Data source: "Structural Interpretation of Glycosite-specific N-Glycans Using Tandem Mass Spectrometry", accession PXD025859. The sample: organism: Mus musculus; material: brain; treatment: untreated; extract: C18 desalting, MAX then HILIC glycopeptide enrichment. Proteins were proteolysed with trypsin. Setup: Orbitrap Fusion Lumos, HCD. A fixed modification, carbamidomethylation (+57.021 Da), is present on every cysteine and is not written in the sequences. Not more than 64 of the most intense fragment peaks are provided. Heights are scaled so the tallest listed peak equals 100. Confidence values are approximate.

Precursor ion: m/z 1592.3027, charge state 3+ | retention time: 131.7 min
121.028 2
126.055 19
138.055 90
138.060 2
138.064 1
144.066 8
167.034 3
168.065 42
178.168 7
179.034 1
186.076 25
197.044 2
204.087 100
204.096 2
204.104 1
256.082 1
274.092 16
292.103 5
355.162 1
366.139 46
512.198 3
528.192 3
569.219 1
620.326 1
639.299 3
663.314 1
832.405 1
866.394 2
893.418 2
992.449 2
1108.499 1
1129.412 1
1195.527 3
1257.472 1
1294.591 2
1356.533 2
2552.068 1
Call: none found